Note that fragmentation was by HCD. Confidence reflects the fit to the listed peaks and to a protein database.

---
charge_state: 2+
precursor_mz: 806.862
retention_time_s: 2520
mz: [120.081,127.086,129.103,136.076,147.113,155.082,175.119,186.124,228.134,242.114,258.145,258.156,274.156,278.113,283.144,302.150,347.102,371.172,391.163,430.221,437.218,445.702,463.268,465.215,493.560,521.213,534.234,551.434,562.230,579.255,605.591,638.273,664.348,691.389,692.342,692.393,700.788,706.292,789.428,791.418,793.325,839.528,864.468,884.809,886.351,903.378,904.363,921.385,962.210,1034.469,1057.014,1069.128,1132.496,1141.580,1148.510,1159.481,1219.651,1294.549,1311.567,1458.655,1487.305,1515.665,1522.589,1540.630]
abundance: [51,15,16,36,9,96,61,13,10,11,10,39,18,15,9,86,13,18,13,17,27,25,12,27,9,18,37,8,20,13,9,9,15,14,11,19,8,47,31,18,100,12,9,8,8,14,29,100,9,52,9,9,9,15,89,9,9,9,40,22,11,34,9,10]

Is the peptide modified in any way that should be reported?
Yes. Reportable: carbamidomethylation on C12.

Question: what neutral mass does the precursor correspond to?
Applying (m/z − 1.00728) × 2 yields 1611.709 Da.

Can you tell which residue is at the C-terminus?
Arginine, R.

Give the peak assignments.
175.119 = y1, 521.213 = y4, 706.292 = y6, 793.325 = y7, 921.385 = y8, 1034.469 = y9, 1148.510 = y10, 1311.567 = y11, 1458.655 = y12, 1515.665 = y13, 155.082 = b2, 302.150 = b3, 465.215 = b4, 579.255 = b5, 692.342 = b6, 903.378 = y8-H2O, 904.363 = y8-NH3, 1294.549 = y11-NH3, 562.230 = b5-NH3, 1132.496 = b11-NH3, 127.086 = a2, 274.156 = a3, 437.218 = a4, 664.348 = a6, 228.134 = internal-NL, 278.113 = internal-YN, 347.102 = internal-GC[+57.0215]E, 120.081 = F immonium, 136.076 = Y immonium

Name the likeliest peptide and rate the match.
PGFYNLQSGQGC[+57.0215]ER 0.99

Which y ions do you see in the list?
y1, y4, y6, y7, y8, y9, y10, y11, y12 and y13.

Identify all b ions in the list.
b2, b3, b4, b5 and b6.

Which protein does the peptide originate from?
Laminin subunit gamma-1 (LAMC1, P11047), residues 921 to 934.

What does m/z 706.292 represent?
At m/z 706.292 the ion is y6, which denotes the last 6 residues (GQGCER), charge 1+.